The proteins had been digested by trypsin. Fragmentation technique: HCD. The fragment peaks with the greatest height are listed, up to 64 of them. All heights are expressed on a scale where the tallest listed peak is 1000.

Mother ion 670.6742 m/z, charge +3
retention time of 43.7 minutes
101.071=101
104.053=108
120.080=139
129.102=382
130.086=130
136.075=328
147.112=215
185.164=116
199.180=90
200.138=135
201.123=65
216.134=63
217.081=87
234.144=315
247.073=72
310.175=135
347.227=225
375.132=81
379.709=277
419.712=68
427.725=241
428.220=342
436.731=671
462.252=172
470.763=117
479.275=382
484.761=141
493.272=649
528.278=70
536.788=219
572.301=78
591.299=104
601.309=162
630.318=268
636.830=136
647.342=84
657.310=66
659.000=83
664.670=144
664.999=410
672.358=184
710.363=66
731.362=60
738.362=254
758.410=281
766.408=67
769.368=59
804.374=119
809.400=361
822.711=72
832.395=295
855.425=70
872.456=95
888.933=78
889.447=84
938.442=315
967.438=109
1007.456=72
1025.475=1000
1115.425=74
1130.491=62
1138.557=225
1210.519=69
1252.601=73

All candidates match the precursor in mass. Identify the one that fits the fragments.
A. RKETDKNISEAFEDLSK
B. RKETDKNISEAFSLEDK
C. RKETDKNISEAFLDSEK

Candidate A.

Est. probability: 0.99
Fragment matches: {"120.080": "imm(F)", "129.102": "y_1-H2O", "130.086": "y_1-NH3", "147.112": "y_1", "201.123": "internal IS", "216.134": "y_2-H2O", "217.081": "internal TD", "234.144": "y_2", "347.227": "y_3", "379.709": "b_6++", "427.725": "b_7-H2O++", "428.220": "b_7-NH3++", "436.731": "b_7++", "462.252": "y_4", "484.761": "b_8-NH3++", "493.272": "b_8++", "528.278": "b_9-NH3++", "536.788": "b_9++", "591.299": "y_5", "601.309": "b_10++", "630.318": "b_5", "636.830": "b_11++", "664.670": "parent-H2O+++", "664.999": "parent-NH3+++", "710.363": "b_12++", "738.362": "y_6", "758.410": "b_6", "809.400": "y_7", "832.395": "b_14++", "855.425": "b_7-NH3", "872.456": "b_7", "888.933": "b_15++", "938.442": "y_8", "1007.456": "y_9-H2O", "1025.475": "y_9", "1138.557": "y_10", "1252.601": "y_11"}